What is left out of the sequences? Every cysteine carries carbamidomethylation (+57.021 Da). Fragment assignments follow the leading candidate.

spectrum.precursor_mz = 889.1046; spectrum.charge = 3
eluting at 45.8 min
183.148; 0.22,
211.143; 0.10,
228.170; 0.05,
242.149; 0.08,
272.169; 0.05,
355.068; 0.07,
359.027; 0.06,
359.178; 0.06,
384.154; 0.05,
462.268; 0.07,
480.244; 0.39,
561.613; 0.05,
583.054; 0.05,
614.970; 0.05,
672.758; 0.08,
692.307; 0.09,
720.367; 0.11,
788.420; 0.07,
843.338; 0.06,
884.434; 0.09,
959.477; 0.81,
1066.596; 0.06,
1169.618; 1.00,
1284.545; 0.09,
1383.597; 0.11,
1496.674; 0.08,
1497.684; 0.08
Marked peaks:
- 959.48: y9
- 480.24: y9++
- 1169.62: y11 +PL
- 228.17: b2 +KV
- 462.27: b4 +SF
- 1284.55: b12
- 1383.60: b13 +V
- 692.31: b13++
- 1496.67: b14 +L
- 211.14: b2-NH3
- 384.15: internal PGDN
- 1497.68: b14 isotope
Peptide: KVSFSCGTDMGNVLPLPGDNNTITK
Confidence: fairly high
Runners-up: n/a
Theoretical neutral mass: 2664.2887 Da
Precursor mass error: +1.2 ppm
Bond coverage: 6 of 24
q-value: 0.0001
Protein match: SAG-related sequence SRS52A (TGGT1_315320, S7UMK1)
Organism: Toxoplasma gondii
Neutral mass: 2664.292 Da
Order taken from the database: K1-V2, S3-F4, S5-N12, P15-L16, P17-K25

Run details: This one is from Toxoplasma gondii GT1. RON4 immunoprecipitate run into SDS-PAGE gel, in-gel trypsin digestion, nanoLC (Easy nLC 1000, C18) on Q Exactive Plus Orbitrap. For digestion, trypsin was used. Acquisition instrument: Q Exactive Plus.